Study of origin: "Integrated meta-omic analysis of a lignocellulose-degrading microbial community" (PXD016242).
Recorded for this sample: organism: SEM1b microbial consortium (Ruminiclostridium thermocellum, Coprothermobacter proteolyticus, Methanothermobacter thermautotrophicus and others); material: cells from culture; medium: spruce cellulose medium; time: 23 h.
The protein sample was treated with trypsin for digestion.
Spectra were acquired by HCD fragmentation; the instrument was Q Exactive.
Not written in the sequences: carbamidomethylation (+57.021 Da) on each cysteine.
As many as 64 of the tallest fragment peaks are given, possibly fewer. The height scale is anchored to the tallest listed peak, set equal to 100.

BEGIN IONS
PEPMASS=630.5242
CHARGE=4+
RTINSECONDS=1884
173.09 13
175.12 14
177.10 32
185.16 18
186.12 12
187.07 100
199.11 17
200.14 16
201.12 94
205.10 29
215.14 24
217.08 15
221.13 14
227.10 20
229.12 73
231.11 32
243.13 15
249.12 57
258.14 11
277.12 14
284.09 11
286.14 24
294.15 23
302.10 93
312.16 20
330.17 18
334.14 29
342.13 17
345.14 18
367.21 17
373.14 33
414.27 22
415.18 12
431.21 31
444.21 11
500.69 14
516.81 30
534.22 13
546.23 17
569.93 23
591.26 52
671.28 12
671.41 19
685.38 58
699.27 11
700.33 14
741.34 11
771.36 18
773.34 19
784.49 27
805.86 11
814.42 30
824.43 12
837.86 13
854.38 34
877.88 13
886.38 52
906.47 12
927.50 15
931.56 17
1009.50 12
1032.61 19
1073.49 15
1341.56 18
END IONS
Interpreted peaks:
294.15  y(2) +M[Oxidation]K
431.21  y(3) +H
546.23  y(4) +D
330.17  y(5)²⁺ +I
1073.49  y(9)
773.34  y(13)²⁺
837.86  y(14)²⁺ +E
886.38  y(15)²⁺ +P
591.26  y(15)³⁺
187.07  b(2) +GE
302.10  b(3) +D
373.14  b(4) +A
277.12  y(2)-NH3
367.21  y(3)-CH4SO
1009.50  y(9)-CH4SO
741.34  y(13)-CH4SO²⁺
805.86  y(14)-CH4SO²⁺
854.38  y(15)-CH4SO²⁺
284.09  b(3)-H2O
345.14  a(4)
286.14  internal DAV
342.13  internal PED
415.18  internal EDAV
699.27  internal PEDGYH
Best match: GEDAVEFPEDGYHGEDIIDHM[Oxidation]K (confidence 99%)
Modified residues: oxidation on M21 | Calculated monoisotopic mass: 2518.0594 Da | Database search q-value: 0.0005 | Protein: Arginine--tRNA ligase (argS, A3DGS4) | Location: 197-218 | Organism: Acetivibrio thermocellus | Neutral mass: 2518.068 Da | Order not fixed by the main ion series: G1-E2, V5-F7, D10-H13, G14-I17, M21-K22